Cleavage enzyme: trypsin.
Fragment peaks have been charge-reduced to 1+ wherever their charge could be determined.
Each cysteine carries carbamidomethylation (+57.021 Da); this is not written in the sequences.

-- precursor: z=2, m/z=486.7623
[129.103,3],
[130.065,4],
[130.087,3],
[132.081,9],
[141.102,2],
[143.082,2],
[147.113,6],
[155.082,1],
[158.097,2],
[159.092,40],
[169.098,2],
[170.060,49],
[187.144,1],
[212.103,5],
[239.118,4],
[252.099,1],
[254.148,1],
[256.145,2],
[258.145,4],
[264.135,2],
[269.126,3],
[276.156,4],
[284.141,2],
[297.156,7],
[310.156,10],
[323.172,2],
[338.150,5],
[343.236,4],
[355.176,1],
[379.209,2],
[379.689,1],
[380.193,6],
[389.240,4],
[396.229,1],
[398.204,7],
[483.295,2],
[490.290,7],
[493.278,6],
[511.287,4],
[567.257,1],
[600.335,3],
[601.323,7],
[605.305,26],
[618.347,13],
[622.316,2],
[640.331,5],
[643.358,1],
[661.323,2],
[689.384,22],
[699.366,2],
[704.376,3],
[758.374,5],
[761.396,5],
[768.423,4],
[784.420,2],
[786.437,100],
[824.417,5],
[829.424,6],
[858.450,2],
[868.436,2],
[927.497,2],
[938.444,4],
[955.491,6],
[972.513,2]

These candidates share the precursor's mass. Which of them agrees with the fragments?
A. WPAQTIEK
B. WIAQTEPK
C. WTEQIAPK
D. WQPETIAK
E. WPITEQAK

Best fit: A
b and y ions matched: 9 for A, 2 for B, 2 for C, 2 for D and 4 for E.

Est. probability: 99%
Matched peaks: 147.113 (y1 +K), 276.156 (y2 +E), 389.240 (y3 +I), 490.290 (y4 +T), 618.347 (y5 +Q), 689.384 (y6 +A), 786.437 (y7 +P), 284.141 (b2 +WP), 355.176 (b3 +A), 129.103 (y1-18), 130.087 (y1-17), 258.145 (y2-18), 600.335 (y5-18), 601.323 (y5-17), 768.423 (y7-18), 567.257 (b5-17), 256.145 (a2), 972.513 (precursor), 141.102 (internal-PA-28), 169.098 (internal-PA), 297.156 (internal-PAQ), 398.204 (internal-PAQT), 511.287 (internal-PAQTI), 640.331 (internal-PAQTIE), 159.092 (immonium W)